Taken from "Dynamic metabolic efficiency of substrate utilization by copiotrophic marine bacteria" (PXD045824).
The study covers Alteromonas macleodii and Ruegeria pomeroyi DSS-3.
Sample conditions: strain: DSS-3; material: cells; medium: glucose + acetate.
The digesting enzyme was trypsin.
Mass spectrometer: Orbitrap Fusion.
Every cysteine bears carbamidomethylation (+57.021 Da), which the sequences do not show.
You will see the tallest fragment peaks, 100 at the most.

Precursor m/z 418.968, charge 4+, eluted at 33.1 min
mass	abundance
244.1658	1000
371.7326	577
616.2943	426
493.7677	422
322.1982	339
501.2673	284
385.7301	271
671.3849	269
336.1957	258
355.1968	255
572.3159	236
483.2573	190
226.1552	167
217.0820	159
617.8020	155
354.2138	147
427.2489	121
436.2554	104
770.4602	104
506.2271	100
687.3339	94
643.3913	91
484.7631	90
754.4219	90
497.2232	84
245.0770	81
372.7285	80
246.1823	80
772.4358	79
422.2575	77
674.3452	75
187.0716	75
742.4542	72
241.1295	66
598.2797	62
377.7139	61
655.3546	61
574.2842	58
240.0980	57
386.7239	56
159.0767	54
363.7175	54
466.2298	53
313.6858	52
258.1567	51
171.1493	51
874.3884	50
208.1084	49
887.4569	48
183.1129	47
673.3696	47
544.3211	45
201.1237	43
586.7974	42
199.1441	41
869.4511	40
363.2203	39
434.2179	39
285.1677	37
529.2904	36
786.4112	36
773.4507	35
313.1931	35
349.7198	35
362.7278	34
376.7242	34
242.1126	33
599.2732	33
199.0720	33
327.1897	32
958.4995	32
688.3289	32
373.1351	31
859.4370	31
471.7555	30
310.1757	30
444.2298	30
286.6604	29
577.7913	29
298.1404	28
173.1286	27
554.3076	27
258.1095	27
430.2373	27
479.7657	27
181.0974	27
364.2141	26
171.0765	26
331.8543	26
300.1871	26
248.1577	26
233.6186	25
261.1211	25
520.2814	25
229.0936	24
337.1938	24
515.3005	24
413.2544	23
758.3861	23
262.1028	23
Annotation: y(2) 244.1658, y(4) 501.2673, y(5) 616.2943, y(6) 687.3339, y(14)^2 786.4112, b(2) 258.1567, b(5) 572.3159, b(5)^2 286.6604, b(6) 671.3849, b(6)^2 336.1957, b(7) 770.4602, b(7)^2 385.7301, b(8)^2 436.2554, b(9)^2 493.7677, b(10)^2 529.2904, b(11)^2 586.7974, y(2)-H2O 226.1552, y(3)-H2O 354.2138, y(3)-NH3 355.1968, y(4)-H2O 483.2573, y(5)-H2O 598.2797, y(5)-NH3 599.2732, b(2)-NH3 241.1295, b(5)-H2O 554.3076, b(6)-H2O^2 327.1897, b(7)-H2O^2 376.7242, b(8)-H2O^2 427.2489, b(9)-H2O^2 484.7631, b(10)-H2O^2 520.2814, b(11)-H2O^2 577.7913, a(5) 544.3211, a(6) 643.3913, a(7) 742.4542, internal GE-CO 159.0767, internal VV-CO 171.1493, internal VT-CO 173.1286, internal VT-H2O 183.1129, internal GE 187.0716, internal TD-H2O 199.0720, internal VV 199.1441, internal VT 201.1237, internal TD 217.0820, internal EQ-H2O 240.0980, internal DE 245.0770, internal EQ 258.1095, internal DEQ 373.1351
ID: TRKGEVVTDADEQPK
Probability: 0.99
Theoretical neutral mass: 1671.8428 Da
Bond coverage: 10 of 14
Protein match: Acetyl-CoA C-acetyltransferase (SPO3408, Q5LN04)
Residues: 205-219
Organism: Ruegeria pomeroyi
Observed mass: 1671.843 Da
Residues whose order the peaks leave open: K3-E5, E12-Q13, P14-K15